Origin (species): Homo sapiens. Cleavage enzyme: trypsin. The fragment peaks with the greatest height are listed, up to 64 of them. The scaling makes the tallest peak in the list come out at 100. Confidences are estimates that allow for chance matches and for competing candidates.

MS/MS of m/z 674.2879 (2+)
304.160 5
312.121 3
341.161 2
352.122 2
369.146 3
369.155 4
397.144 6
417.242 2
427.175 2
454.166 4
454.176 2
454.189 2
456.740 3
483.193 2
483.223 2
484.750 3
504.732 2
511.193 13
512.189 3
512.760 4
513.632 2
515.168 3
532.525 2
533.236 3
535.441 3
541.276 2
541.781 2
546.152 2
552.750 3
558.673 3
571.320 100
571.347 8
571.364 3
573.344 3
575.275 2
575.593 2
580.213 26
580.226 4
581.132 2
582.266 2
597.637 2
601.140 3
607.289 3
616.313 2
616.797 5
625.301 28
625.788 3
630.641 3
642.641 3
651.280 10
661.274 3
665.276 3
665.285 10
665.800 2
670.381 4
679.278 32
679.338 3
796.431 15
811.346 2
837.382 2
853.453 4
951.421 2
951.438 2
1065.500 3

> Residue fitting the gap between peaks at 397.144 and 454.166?
Observed difference: 57.022. Matching residue: glycine (G). Residue mass: 57.021.

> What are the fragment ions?
y2 304.160, b6 397.144, y3 417.242, b7 454.166, a8 483.193, y10^2+ 504.732, b8 511.193, y12-H3PO4^2+ 512.760, y11^2+ 533.236, y13-H3PO4^2+ 541.276, y13-H3PO4^2+ 13C 541.781, y12-H2O^2+ 552.750, y5 571.320, b9-H3PO4 580.213, parent-H3PO4^2+ 625.301, parent-H2O^2+ 665.285, y6 670.381, b10-H3PO4 679.278, y8-H3PO4 796.431, y7 837.382, y9-H3PO4 853.453, y9 951.421

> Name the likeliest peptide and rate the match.
* [-17.0265]-QGGGGGGGS[+79.9663]VPGIER, secure, 99%

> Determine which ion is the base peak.
The ion observed at m/z 571.320 is y5. It represents the last 5 residues (PGIER), charge 1+.

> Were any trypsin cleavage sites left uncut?
Missed sites: 0.